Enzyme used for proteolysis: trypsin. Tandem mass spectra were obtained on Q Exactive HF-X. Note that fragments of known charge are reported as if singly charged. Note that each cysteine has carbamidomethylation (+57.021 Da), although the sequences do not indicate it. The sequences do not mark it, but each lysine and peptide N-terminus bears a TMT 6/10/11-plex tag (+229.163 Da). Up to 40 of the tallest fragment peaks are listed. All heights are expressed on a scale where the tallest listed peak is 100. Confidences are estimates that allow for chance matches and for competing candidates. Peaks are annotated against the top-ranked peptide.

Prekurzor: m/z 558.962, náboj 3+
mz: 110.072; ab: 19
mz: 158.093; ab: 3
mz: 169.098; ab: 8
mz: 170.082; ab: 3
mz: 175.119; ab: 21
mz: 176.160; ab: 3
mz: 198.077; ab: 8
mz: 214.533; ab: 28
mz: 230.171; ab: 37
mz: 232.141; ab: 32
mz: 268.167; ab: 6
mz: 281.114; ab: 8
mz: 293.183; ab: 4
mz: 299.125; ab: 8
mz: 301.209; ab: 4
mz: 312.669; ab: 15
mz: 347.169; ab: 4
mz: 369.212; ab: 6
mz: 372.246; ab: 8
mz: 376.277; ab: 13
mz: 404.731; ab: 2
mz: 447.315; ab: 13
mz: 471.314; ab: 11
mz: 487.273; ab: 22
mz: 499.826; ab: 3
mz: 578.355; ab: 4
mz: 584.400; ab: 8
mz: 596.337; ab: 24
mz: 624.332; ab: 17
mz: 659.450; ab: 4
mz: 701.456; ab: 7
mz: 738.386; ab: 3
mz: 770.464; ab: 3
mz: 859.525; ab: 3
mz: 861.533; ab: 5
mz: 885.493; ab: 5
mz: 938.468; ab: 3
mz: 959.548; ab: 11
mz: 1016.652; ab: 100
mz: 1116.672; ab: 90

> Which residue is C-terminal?
It is lysine (K).

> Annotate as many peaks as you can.
| m/z | ion |
|---|---|
| 376.28 | y1 |
| 447.32 | y2 |
| 578.36 | y3 |
| 738.39 | y4 |
| 938.47 | y6 |
| 487.27 | b2 |
| 624.33 | b3 |
| 312.67 | b3^2+ |
| 369.21 | b4^2+ |
| 404.73 | b5^2+ |
| 596.34 | a3 |
| 110.07 | Imm-H |
| 230.17 | whole tag |

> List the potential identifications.
EQHIAECMAK
ID confidence: 0.99

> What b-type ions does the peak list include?
b2, b3, b4 and b5.

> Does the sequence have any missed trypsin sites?
No.

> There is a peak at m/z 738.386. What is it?
The m/z 738.386 peak is y4, meaning the last 4 residues (CMAK), charge 1+.